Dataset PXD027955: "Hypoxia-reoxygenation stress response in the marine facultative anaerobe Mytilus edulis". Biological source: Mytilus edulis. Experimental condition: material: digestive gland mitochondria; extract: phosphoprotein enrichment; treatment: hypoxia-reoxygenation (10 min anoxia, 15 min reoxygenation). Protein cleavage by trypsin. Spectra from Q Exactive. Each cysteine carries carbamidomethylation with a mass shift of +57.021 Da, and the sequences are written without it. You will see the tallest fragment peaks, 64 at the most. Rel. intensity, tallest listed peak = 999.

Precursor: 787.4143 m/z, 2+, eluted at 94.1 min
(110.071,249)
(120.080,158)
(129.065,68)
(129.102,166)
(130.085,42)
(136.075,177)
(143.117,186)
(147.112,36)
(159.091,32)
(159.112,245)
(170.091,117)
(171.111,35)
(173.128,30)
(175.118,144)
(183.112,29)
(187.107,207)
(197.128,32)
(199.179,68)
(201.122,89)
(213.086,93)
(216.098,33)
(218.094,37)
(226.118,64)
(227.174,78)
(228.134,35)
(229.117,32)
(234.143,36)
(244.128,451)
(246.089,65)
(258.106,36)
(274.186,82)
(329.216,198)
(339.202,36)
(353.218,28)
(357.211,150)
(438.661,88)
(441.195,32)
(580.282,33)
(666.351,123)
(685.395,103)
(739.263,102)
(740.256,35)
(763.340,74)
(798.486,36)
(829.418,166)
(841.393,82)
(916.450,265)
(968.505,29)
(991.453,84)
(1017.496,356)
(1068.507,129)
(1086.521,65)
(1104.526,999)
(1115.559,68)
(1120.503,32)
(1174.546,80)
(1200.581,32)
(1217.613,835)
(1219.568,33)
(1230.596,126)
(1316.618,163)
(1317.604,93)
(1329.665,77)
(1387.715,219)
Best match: SVGILSTSYTNLYR (0.99)
Monoisotopic mass: 1572.8148 Da | Bond coverage: 9 of 13 | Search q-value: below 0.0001 | Order not fixed by the main ion series: S1-V2, T10-Y13
Labelled peaks:
- 136.075: Y immonium
- 143.117: internal-GI-CO
- 159.112: a2
- 171.111: internal-GI
- 173.128: internal-LS-CO
- 175.118: y1
- 183.112: internal-LS-H2O
- 187.107: b2
- 199.179: internal-IL-CO
- 201.122: internal-LS
- 216.098: internal-TN
- 226.118: b3-H2O
- 227.174: internal-IL
- 228.134: internal-NL
- 244.128: b3
- 329.216: a4
- 339.202: b4-H2O
- 357.211: b4
- 666.351: y5
- 829.418: y6
- 916.450: y7
- 1017.496: y8
- 1086.521: y9-H2O
- 1104.526: y9
- 1200.581: y10-NH3
- 1217.613: y10
- 1387.715: y12